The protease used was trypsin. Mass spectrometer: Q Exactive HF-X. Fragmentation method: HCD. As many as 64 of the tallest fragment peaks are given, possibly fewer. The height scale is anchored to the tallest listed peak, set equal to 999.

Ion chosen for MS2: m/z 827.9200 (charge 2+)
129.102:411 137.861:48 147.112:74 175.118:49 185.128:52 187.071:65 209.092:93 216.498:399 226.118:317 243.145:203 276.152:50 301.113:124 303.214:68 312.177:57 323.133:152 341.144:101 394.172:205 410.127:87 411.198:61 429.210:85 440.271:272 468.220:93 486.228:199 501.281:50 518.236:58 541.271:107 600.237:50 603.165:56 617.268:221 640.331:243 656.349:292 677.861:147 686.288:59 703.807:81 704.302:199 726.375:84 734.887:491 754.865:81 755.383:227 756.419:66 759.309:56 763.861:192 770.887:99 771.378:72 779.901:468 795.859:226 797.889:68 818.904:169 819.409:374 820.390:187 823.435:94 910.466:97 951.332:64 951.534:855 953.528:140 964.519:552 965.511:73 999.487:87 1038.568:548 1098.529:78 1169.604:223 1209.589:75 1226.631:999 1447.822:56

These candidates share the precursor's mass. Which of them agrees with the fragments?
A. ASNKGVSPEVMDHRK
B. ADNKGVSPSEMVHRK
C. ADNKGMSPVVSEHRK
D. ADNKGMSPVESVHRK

Choose C, ADNKGMSPVVSEHRK.

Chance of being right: 0.99
Ion assignments: [(129.102, "y1-H2O"), (147.112, "y1"), (187.071, "b2"), (243.145, "internal NK"), (301.113, "b3"), (303.214, "y2"), (411.198, "b4-H2O"), (429.210, "b4"), (440.271, "y3"), (468.220, "b5-H2O"), (486.228, "b5"), (600.237, "b6-NH3"), (617.268, "b6"), (656.349, "y5"), (677.861, "y12 2+"), (686.288, "b7-H2O"), (704.302, "b7"), (726.375, "y13-NH3 2+"), (734.887, "y13 2+"), (754.865, "b14 2+"), (818.904, "p-H2O 2+"), (819.409, "p-NH3 2+"), (951.534, "y8"), (999.487, "b10"), (1038.568, "y9"), (1169.604, "y10"), (1209.589, "y11-NH3"), (1226.631, "y11")]